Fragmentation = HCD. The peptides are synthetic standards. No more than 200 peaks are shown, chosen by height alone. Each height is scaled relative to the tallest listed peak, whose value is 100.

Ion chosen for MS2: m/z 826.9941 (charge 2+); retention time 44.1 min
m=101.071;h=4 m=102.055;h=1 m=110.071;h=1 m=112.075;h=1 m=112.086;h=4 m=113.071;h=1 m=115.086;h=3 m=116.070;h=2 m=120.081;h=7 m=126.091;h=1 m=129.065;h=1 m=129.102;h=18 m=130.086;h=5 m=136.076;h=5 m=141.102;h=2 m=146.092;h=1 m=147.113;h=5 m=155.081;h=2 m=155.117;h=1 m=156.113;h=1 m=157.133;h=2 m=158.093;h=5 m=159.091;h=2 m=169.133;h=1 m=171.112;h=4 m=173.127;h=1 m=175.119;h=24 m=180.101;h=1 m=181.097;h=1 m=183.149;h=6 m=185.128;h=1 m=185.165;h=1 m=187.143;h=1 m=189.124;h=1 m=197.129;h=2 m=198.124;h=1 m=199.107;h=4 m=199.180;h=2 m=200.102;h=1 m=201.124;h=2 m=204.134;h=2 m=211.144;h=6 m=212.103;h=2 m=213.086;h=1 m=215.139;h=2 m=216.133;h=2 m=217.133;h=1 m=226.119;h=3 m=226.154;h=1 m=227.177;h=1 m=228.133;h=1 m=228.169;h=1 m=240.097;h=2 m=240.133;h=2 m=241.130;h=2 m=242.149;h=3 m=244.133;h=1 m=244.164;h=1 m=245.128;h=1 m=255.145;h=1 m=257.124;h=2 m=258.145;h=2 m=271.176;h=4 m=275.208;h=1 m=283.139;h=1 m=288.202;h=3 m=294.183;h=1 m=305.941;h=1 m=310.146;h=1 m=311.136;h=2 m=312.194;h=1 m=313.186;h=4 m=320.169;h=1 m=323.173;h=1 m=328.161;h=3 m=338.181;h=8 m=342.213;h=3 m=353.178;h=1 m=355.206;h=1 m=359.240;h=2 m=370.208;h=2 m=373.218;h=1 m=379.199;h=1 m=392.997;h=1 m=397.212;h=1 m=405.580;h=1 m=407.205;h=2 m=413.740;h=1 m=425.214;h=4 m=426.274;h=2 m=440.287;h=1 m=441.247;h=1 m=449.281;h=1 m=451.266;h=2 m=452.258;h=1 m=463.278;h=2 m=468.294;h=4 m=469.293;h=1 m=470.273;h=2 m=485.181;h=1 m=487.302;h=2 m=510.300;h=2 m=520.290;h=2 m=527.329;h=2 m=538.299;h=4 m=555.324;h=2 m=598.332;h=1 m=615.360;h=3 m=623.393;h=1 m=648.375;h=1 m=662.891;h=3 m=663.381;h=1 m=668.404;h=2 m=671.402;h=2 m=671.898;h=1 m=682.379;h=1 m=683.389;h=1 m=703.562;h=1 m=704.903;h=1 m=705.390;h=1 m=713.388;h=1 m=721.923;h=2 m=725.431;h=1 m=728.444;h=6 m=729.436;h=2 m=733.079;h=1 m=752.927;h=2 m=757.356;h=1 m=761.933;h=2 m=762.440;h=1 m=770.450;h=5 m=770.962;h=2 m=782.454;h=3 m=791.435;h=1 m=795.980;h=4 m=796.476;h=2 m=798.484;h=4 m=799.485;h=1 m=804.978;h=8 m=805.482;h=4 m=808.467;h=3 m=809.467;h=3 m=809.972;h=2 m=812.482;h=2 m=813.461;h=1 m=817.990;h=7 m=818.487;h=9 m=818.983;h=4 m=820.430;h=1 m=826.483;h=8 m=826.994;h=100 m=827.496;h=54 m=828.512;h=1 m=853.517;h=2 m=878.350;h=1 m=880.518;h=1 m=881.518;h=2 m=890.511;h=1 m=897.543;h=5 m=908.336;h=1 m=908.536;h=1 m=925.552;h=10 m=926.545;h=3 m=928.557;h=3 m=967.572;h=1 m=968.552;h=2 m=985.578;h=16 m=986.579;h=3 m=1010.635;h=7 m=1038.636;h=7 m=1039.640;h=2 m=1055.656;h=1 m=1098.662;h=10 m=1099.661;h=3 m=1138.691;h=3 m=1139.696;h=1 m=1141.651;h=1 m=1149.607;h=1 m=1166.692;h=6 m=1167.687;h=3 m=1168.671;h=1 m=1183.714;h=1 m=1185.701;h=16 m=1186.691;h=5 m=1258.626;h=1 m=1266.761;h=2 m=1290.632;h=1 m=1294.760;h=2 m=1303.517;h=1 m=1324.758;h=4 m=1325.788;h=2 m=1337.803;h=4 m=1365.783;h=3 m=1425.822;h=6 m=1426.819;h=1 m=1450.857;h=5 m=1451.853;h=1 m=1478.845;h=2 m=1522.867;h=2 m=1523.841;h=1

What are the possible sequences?
LPTRSLGTVLQQALR - almost certain, 99%

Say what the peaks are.
175.12 (y1), 288.20 (y2), 359.24 (y3), 487.30 (y4), 615.36 (y5), 728.44 (y6), 928.56 (y8), 985.58 (y9), 1098.66 (y10), 1185.70 (y11), 671.40 (y12^2), 721.92 (y13^2), 770.45 (y14^2), 211.14 (b2), 312.19 (b3), 468.29 (b4), 555.32 (b5), 668.40 (b6), 725.43 (b7), 413.74 (b8^2), 925.55 (b9), 463.28 (b9^2), 1038.64 (b10), 1166.69 (b11), 1294.76 (b12), 1365.78 (b13), 683.39 (b13^2), 1478.85 (b14), 158.09 (y1-17), 271.18 (y2-17), 342.21 (y3-17), 470.27 (y4-17), 598.33 (y5-17), 967.57 (y9-18), 968.55 (y9-17), 1168.67 (y11-17), 1324.76 (y12-17), 662.89 (y12-17^2), 1425.82 (y13-17), 1522.87 (y14-17), 761.93 (y14-17^2), 294.18 (b3-18), 451.27 (b4-17), 538.30 (b5-17), 808.47 (b8-18), 908.54 (b9-17), 183.15 (a2), 527.33 (a5), 1010.64 (a10), 1138.69 (a11), 817.99 (prec-18^2), 818.49 (prec-17^2), 826.99 (prec^2), 157.13 (int AL-28), 171.11 (int LG), 173.13 (int SL-28), 181.10 (int PT-18), 185.13 (int AL), 199.11 (int PT), 200.10 (int QA), 201.12 (int SL), 240.13 (int SLG-18), 242.15 (int LQ), 257.12 (int QQ), 258.15 (int SLG), 313.19 (int QAL), 328.16 (int QQA), 355.21 (int PTR), 370.21 (int LQQ), 441.25 (int LQQA), 101.07 (imm(Q)), 112.09 (imm(R-17)), 469.29 (b4+i), 671.90 (y12^2+i), 762.44 (y14-17^2+i), 809.47 (b8-18+i), 818.98 (prec-17^2+i), 827.50 (prec^2+i), 986.58 (y9+i), 1039.64 (b10+i), 1099.66 (y10+i), 1139.70 (a11+i), 1167.69 (b11+i), 1426.82 (y13-17+i)